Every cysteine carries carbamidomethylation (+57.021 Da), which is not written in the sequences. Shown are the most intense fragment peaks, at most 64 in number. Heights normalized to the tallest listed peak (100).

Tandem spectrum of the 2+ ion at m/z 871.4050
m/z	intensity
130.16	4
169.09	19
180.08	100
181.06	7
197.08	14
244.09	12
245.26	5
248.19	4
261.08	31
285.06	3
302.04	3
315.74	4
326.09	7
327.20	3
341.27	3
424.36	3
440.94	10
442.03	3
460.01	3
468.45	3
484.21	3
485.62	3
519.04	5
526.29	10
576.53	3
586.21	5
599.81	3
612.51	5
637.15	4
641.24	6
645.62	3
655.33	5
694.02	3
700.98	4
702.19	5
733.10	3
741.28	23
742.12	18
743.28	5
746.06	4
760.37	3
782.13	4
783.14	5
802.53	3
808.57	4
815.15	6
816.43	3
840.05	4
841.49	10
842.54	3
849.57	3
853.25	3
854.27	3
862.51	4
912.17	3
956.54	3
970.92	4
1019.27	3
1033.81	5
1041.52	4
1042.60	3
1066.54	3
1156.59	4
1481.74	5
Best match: IM(+15.99)PVEDAEVSEFMTK
Certainty: high
Modifications: oxidation on M2
Chemical formula: C75H120N16O27S2
Calculated monoisotopic mass: 1740.7950 Da
Precursor mass error: +0.2 ppm
Matched intensity: 28%
Bonds covered: 7 of 14
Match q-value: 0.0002
Observed mass: 1740.795 Da
Stretches of unproven order: I1-M2, P3-E5, A7-E8, V9-S10, F12-M13, T14-K15
Marked peaks:
130.16	4	y1-NH3
169.09	19	?
180.08	100	?
181.06	7	?
197.08	14	?
244.09	12	b2-NH3
245.26	5	?
248.19	4	y2
261.08	31	b2
285.06	3	?
302.04	3	?
315.74	4	?
326.09	7	?
327.20	3	?
341.27	3	?
424.36	3	?
440.94	10	?
442.03	3	?
460.01	3	?
468.45	3	?
484.21	3	?
485.62	3	?
519.04	5	?
526.29	10	y4
576.53	3	?
586.21	5	b5
599.81	3	?
612.51	5	?
637.15	4	?
641.24	6	?
645.62	3	?
655.33	5	y5
694.02	3	?
700.98	4	?
702.19	5	?
733.10	3	?
741.28	23	y13++
742.12	18	?
743.28	5	?
746.06	4	?
760.37	3	?
782.13	4	?
783.14	5	?
802.53	3	?
808.57	4	?
815.15	6	?
816.43	3	?
840.05	4	?
841.49	10	y7
842.54	3	y7 isotope
849.57	3	?
853.25	3	?
854.27	3	?
862.51	4	prec-H2O++
912.17	3	?
956.54	3	?
970.92	4	?
1019.27	3	?
1033.81	5	?
1041.52	4	y9
1042.60	3	y9 isotope
1066.54	3	?
1156.59	4	y10
1481.74	5	y13

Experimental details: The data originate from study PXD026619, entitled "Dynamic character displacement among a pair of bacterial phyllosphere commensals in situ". The study covers Rhizobium sp. Leaf68 and Sphingomonas sp. Leaf257. The proteins underwent trypsin digestion. Instrument: Orbitrap Fusion; fragmentation: HCD. Fragment masses are of low resolution, good to about 0.5 m/z.